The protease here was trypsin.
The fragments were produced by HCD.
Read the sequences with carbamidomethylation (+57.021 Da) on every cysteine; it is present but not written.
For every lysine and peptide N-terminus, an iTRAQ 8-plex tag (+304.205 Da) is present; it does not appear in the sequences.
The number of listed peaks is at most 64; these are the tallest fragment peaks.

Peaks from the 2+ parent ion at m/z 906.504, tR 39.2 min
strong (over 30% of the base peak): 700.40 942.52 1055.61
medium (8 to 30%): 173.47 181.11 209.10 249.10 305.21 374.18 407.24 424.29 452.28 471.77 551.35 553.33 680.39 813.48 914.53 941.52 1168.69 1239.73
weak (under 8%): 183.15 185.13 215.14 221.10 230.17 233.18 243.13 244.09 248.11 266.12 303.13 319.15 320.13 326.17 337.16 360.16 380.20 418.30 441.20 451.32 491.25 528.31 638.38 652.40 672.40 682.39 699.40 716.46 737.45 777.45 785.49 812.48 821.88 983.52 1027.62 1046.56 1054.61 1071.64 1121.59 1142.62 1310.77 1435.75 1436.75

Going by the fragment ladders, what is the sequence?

The precursor's neutral mass is 1810.993 Da, given m/z 906.504 and charge 2+.

b ions in order from the N-terminus, measured from a proton (1.007):
b1 452.28: +451.27 = F with the terminal +304.21
b2 553.33: +101.05 = T
b3 700.40: +147.07 = F
b4 813.48: +113.08 = L/I
b5 942.52: +129.04 = E
b6 1055.61: +113.09 = L/I
b7 1168.69: +113.08 = L/I
b8 1239.73: +71.04 = A
b9 1310.77: +71.04 = A
Step from the final b ion to the whole peptide (MH+ - H2O): 483.22 = an unassigned stretch

Partial sequence: FTFLELLAA[483.22]. I and L are not distinguished.

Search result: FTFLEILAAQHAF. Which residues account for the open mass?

QHAF weighs 483.223, for the gap of 483.22.
The whole peptide comes to 1810.992 Da, against 1810.993 measured.

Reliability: 99%
Fragment matches: y3+ (374.18); b1+ (452.28); b2+ (553.33); b3+ (700.40); b4+ (813.48); b5+ (942.52); b6+ (1055.61); b7+ (1168.69); b8+ (1239.73); b9+ (1310.77); b3-H2O+ (682.39); a1+ (424.29); a3+ (672.40); a4+ (785.49); a5+ (914.53); a6+ (1027.62); internal-HA-CO (181.11); internal-LA (185.13); internal-HA (209.10); internal-LE-CO (215.14); internal-LE (243.13); internal-QH (266.12); internal-AQH (337.16); internal-TFLE (491.25); cleaved tag (305.21)